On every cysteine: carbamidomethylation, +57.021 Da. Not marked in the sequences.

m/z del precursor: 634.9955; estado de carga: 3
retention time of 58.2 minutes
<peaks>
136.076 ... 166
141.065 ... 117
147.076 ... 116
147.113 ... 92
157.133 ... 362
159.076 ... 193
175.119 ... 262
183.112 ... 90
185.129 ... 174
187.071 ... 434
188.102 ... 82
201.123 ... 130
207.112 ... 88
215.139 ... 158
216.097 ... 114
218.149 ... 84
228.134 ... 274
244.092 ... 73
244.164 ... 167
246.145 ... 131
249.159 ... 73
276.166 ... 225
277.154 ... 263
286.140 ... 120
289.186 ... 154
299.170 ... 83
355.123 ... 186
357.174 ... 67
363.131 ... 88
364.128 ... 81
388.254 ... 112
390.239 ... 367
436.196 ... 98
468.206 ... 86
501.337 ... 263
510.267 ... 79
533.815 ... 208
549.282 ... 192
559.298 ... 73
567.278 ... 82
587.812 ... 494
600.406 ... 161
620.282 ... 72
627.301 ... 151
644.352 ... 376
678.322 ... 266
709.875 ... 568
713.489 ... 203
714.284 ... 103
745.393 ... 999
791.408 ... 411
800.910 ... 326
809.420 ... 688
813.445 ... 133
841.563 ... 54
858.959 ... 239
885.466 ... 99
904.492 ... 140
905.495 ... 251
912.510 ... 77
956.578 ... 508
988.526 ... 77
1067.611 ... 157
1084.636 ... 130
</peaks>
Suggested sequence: GEVQAMLGQSTEELRVR (confidence 0.99)
Chemical formula: C78H135N25O28S
Share of listed intensity explained: 39%
Bond coverage: 8 of 16
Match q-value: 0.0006
Protein match: Apolipoprotein E (APOE, P02649)
Measured neutral mass: 1901.965 Da
Peaks accounted for:
<peaks>
136.076 ... 166 [?]
141.065 ... 117 [?]
147.076 ... 116 [?]
147.113 ... 92 [?]
157.133 ... 362 [?]
159.076 ... 193 [a2]
175.119 ... 262 [y1]
183.112 ... 90 [?]
185.129 ... 174 [?]
187.071 ... 434 [b2]
188.102 ... 82 [?]
201.123 ... 130 [?]
207.112 ... 88 [?]
215.139 ... 158 [?]
216.097 ... 114 [?]
218.149 ... 84 [?]
228.134 ... 274 [?]
244.092 ... 73 [?]
244.164 ... 167 [?]
246.145 ... 131 [?]
249.159 ... 73 [?]
276.166 ... 225 [?]
277.154 ... 263 [?]
286.140 ... 120 [b3]
289.186 ... 154 [?]
299.170 ... 83 [internal-VQA]
355.123 ... 186 [?]
357.174 ... 67 [internal-EVQ]
363.131 ... 88 [?]
364.128 ... 81 [?]
388.254 ... 112 [?]
390.239 ... 367 [?]
436.196 ... 98 [?]
468.206 ... 86 [b5-NH3]
501.337 ... 263 [?]
510.267 ... 79 [?]
533.815 ... 208 [?]
549.282 ... 192 [?]
559.298 ... 73 [y9(2+)]
567.278 ... 82 [?]
587.812 ... 494 [y10(2+)]
600.406 ... 161 [?]
620.282 ... 72 [?]
627.301 ... 151 [?]
644.352 ... 376 [y11(2+)]
678.322 ... 266 [?]
709.875 ... 568 [y12(2+)]
713.489 ... 203 [?]
714.284 ... 103 [?]
745.393 ... 999 [y13(2+)]
791.408 ... 411 [?]
800.910 ... 326 [y14-NH3(2+)]
809.420 ... 688 [y14(2+)]
813.445 ... 133 [?]
841.563 ... 54 [?]
858.959 ... 239 [y15(2+)]
885.466 ... 99 [?]
904.492 ... 140 [?]
905.495 ... 251 [?]
912.510 ... 77 [?]
956.578 ... 508 [?]
988.526 ... 77 [?]
1067.611 ... 157 [?]
1084.636 ... 130 [?]
</peaks>
Probable second peptide in the scan: ALQDQLVLVAAK, charge 2, m/z 634.88; its peaks: y1 147.11, b2 185.13, y2 218.15, y3 289.19, y4 388.25, y5 501.34, y6 600.41, y7 713.49, y9 956.58, y10 1084.64

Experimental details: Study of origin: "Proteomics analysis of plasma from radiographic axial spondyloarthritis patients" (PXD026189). The biological source of the sample is Homo sapiens. Sample conditions: material: depleted plasma; treatment: adalimumab; clinical group: axial spondyloarthritis, responder. The digestion used trypsin. Spectrometer: Q Exactive HF.